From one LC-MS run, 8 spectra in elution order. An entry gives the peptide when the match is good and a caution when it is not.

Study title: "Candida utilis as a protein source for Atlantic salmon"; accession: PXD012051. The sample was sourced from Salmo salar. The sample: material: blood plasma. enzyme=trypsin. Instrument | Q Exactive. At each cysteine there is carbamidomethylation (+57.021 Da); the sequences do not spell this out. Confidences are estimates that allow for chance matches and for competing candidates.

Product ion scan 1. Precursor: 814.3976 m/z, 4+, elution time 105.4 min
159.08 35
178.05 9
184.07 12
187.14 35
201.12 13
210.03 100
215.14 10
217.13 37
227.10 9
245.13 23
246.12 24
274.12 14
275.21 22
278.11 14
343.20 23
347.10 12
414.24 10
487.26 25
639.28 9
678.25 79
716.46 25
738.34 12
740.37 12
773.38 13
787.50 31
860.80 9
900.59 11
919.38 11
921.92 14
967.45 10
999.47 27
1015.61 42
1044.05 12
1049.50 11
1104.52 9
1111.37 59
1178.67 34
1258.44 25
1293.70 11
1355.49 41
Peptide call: GECNSDSVLFFKGEEVYNYDIATQLVKK with an M+1 precursor (possible, 45%); else GECNSDSVLFFKGEEVYN[+0.9840]YDIATQLVKK (unlikely, 35%); else GECN[+0.9840]SDSVLFFKGEEVYNYDIATQLVKK (unlikely, 5%)
Peak assignments for the leading candidate:
159.08 → a2
275.21 → y2
343.20 → internal-TQL
347.10 → b3
414.24 → internal-IATQ
716.46 → y6
787.50 → y7
900.59 → y8
1015.61 → y9
1178.67 → y10

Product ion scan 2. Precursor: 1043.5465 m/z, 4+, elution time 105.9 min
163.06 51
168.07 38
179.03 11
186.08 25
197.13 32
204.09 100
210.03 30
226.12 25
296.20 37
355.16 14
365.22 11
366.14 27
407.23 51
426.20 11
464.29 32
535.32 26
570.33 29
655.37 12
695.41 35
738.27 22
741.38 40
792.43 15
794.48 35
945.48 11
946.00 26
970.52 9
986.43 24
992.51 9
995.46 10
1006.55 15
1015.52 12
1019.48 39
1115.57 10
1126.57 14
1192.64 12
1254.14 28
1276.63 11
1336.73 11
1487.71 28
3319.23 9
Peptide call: VPVVSVNVPGGSPFGFPEKDTGIPQEAQTQTTIAWKPYK with an M+1 precursor (possible, 55%); else another sequence or form (possible, 45%)
Peak assignments:
197.13 → b2
296.20 → b3
355.16 → internal-PQE
407.23 → y3
426.20 → internal-PQEA
464.29 → b5-H2O
535.32 → y4
695.41 → b7
792.43 → y6
794.48 → b8
945.48 → y16^2
1336.73 → b14

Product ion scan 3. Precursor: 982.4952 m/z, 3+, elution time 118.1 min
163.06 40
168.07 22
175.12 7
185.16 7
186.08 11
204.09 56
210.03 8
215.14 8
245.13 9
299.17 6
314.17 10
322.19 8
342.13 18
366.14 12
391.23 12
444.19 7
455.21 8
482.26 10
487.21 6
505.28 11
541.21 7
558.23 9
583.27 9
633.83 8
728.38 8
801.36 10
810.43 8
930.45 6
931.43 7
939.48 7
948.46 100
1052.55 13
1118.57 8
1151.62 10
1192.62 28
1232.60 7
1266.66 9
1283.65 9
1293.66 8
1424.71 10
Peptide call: DPELQKVEIVDMTDVNGIPSMQNPFK with an M+1 precursor (probable, 90%)
Intensity explained: 49%
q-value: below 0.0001
Peak assignments:
245.13 → internal-PF
342.13 → b3
391.23 → y3
444.19 → internal-PSMQ
455.21 → b4
505.28 → y4
558.23 → internal-PSMQN
583.27 → b5
633.83 → b11^2
810.43 → b7
930.45 → y8-H2O
931.43 → y8-NH3
939.48 → b8
948.46 → y8
1052.55 → b9
1118.57 → y10
1151.62 → b10
1232.60 → y11
1266.66 → b11
1293.66 → y23-NH3^2

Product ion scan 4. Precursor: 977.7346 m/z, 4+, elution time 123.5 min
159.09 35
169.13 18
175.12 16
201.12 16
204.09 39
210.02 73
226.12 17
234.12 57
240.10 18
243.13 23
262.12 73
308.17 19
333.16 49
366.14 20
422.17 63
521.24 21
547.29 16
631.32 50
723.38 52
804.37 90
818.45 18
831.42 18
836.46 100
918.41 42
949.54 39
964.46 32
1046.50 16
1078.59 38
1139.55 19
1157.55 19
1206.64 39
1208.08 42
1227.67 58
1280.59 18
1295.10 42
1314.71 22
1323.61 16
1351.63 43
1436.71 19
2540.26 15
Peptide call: LGHISNTLLEQLSSPQTSN[+0.9840]HLWVAFSQNPWVCDK (possible, 60%); else LGHISNTLLEQLSSPQ[+0.9840]TSNHLWVAFSQNPWVCDK (unlikely, 20%); else another sequence or form (unlikely, 20%)
Peak assignments for the leading candidate:
159.09 → imm(W)
201.12 → internal-IS
226.12 → internal-PQ
243.13 → internal-LE
308.17 → b3
422.17 → y3
521.24 → y4
723.38 → b7
804.37 → y6
818.45 → b8-H2O
836.46 → b8
918.41 → y7
949.54 → b9
1078.59 → b10
1206.64 → b11
1208.08 → y20^2
1280.59 → y10
1295.10 → y22^2
1351.63 → y11
2540.26 → b23-NH3

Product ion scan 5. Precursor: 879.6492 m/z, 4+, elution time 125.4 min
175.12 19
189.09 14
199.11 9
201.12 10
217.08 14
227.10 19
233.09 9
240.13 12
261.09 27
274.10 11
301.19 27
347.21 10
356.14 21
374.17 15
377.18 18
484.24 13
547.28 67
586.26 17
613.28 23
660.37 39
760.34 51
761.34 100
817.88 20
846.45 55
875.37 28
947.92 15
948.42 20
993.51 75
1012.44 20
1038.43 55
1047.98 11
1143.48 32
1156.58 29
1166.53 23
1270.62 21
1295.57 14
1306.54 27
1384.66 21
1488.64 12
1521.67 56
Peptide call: SEGLMLHEDMYLSLMELPEEKYDFGMYSR with an M+2 precursor (confident, 99%)
Intensity explained: 64%
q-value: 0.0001
Peak assignments:
175.12 → y1
189.09 → a2
199.11 → internal-PE-CO
201.12 → internal-LS
217.08 → b2
227.10 → internal-PE
233.09 → internal-ME-CO
261.09 → internal-ME
274.10 → b3
356.14 → internal-PEE
374.17 → internal-LME
484.24 → internal-PEEK
613.28 → y5
760.34 → y6
761.34 → y12^2
817.88 → y13^2
875.37 → y7
947.92 → y15^2
948.42 → y15^2 iso1
1012.44 → b9
1038.43 → y8
1047.98 → y17^2
1143.48 → b10
1166.53 → y9
1295.57 → y10
1306.54 → b11
1488.64 → b13-H2O
1521.67 → y12

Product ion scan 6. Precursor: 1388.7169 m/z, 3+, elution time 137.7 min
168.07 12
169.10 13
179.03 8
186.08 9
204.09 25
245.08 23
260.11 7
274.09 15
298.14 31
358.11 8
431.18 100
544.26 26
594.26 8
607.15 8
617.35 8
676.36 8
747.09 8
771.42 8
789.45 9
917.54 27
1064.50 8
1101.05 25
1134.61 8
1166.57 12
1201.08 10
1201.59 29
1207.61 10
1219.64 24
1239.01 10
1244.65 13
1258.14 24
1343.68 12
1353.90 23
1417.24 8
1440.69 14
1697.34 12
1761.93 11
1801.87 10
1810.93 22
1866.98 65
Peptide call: MAGLGLYGHYVRPHVGTYLDEAITSIKGYLDKVLPAED with an M+2 precursor (possible, 60%); else another sequence or form (possible, 40%)
Peak assignments:
169.10 → internal-PA
245.08 → y2-H2O
260.11 → b3
298.14 → internal-PAE
431.18 → y4
544.26 → y5
771.42 → y7
1101.05 → b20^2
1201.08 → b22^2
1201.59 → y11-H2O
1866.98 → y33^2

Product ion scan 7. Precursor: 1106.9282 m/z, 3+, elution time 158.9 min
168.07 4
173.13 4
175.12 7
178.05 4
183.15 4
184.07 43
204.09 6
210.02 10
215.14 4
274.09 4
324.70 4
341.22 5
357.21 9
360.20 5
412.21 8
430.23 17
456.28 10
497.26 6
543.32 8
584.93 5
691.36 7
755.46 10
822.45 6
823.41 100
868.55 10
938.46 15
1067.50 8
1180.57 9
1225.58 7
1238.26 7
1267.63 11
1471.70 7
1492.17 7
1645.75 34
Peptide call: SVKDLVLLLFETALLSSGFTLDDPQTHSNR with an M+2 precursor (unlikely, 30%); else SVKDLVILLFETALLSSGFTLDDPQTHSNR with an M+2 precursor (unlikely, 30%); else another sequence or form (possible, 40%)
Peak assignments for the leading candidate:
175.12 → y1
430.23 → b4
543.32 → b5
755.46 → b7
868.55 → b8

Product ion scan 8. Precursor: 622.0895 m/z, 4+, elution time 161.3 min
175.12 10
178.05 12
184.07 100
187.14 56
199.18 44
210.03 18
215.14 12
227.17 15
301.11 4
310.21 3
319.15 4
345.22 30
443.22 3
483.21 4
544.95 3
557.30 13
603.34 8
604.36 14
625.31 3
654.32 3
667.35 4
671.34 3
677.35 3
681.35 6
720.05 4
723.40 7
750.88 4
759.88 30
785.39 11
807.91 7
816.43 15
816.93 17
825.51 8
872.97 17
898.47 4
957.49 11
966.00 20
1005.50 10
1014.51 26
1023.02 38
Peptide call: LLTINGEILGEVLAILNNPDGLR with a calcium ion in place of two protons (+37.947 Da); the site is not settled (probable, 90%)
Peak assignments:
175.12 → y1
187.14 → internal-LT-CO
199.18 → a2
215.14 → internal-LT
227.17 → b2
301.11 → internal-NGE
310.21 → b3-H2O
345.22 → y3
443.22 → y4-NH3
557.30 → y5
654.32 → y6-NH3
671.34 → y6
723.40 → b7-H2O
750.88 → y14-H2O^2
759.88 → y14^2
785.39 → y7
807.91 → y15-NH3^2
816.43 → y15^2
816.93 → y15^2 iso1
872.97 → y16^2
898.47 → y8
957.49 → y18-NH3^2
966.00 → y18^2
1014.51 → y19-NH3^2
1023.02 → y19^2